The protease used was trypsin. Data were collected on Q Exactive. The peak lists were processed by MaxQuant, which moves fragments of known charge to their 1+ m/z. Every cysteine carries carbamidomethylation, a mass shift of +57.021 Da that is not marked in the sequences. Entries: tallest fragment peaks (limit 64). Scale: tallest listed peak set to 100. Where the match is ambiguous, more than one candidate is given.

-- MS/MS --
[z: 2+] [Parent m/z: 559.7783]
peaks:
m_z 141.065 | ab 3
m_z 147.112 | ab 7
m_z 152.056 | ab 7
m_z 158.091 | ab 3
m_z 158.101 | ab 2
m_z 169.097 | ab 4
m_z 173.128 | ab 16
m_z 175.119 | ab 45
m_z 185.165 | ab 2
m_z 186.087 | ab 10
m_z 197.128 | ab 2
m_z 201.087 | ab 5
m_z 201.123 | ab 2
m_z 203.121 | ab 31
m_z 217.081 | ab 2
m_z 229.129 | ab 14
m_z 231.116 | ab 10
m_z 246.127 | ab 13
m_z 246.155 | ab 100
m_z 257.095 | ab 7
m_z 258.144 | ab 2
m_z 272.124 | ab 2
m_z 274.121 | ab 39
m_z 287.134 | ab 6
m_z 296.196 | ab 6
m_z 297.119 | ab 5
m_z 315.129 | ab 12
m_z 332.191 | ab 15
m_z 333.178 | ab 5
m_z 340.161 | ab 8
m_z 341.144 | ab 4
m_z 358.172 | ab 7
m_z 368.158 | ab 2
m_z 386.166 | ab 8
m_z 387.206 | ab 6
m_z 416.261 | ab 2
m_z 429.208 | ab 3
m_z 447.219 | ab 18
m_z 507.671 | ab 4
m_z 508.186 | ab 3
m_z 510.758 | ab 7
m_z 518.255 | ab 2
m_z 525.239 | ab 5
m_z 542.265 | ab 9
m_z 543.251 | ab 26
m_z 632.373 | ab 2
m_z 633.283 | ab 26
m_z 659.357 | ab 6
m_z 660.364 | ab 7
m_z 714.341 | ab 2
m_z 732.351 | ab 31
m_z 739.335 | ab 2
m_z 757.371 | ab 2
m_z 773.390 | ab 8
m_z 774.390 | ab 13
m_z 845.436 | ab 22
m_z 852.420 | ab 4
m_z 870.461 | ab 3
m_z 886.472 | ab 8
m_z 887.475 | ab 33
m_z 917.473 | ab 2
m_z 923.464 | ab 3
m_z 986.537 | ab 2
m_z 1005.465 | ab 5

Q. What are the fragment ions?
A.
147.112	y1
332.191	y4
447.219	y5
633.283	y7
732.351	y8
845.436	y9
1005.465	y10
274.121	b2
387.206	b3
258.144	y3-NH3
714.341	y8-H2O
246.127	a2
186.087	internal GAG

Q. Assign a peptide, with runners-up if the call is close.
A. ICIVGEN(+0.98)GAGK (confidence 0.98)

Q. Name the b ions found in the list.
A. b2 and b3.